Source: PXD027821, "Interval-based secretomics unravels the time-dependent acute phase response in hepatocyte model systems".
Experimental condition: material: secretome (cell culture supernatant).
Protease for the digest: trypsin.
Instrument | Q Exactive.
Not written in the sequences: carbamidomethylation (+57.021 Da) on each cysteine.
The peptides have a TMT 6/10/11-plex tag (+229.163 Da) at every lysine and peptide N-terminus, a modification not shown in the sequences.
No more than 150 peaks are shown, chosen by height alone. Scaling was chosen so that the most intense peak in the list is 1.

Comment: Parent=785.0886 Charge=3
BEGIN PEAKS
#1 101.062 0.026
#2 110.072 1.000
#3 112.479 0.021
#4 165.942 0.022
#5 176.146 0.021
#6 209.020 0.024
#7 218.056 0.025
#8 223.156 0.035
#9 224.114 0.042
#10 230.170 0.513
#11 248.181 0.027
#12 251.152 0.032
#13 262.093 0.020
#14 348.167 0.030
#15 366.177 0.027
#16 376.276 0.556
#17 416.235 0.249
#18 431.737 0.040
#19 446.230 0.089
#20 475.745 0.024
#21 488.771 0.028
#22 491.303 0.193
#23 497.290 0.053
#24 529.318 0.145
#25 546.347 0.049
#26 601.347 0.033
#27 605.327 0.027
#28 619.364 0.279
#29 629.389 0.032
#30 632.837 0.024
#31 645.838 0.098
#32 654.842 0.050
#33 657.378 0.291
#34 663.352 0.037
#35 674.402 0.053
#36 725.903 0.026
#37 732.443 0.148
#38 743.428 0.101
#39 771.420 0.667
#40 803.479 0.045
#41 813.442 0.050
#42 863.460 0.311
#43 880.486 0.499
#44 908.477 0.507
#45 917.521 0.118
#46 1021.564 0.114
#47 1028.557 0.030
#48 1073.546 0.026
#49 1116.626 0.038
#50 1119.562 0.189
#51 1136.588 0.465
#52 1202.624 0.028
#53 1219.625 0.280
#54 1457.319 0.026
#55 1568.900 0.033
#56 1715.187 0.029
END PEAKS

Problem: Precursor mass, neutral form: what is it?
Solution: Subtract 1.00728 from the m/z and multiply the result by 3: 2352.244 Da.

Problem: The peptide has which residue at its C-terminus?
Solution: Lysine, i.e. K.

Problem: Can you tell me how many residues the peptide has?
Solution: Length: 17 residues.

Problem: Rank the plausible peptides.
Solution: ADLQNHLDTAQNALQDK
Estimated confidence: 99%
Alternative assignments: -

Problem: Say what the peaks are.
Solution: y1 at 376.276; y2 at 491.303; y3 at 619.364; y4 at 732.443; y5 at 803.479; y6 at 917.521; y8 at 1116.626; b2 at 416.235; b3 at 529.318; b4 at 657.378; b5 at 771.420; b6 at 908.477; b7 at 1021.564; b8 at 1136.588; b10 2+ at 654.842; y3-H2O at 601.347; y7-NH3 at 1028.557; b6-NH3 2+ at 446.230; b8-NH3 at 1119.562; b9-H2O at 1219.625; b10-H2O 2+ at 645.838; a5 at 743.428; a6 at 880.486; int. HL-CO at 223.156; int. HL at 251.152; int. HLD at 366.177; H immonium at 110.072; tag ion at 230.170

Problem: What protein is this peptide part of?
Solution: Early endosome antigen 1 (EEA1, Q15075), residues 663 to 679.

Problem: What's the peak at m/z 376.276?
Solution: m/z 376.276 = y1; the last residue (K), charge 1+.

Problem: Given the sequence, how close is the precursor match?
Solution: Calculation gives m/z 785.0886, hence an error of 0.0 ppm.

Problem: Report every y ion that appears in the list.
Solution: y1, y2, y3, y4, y5, y6 and y8.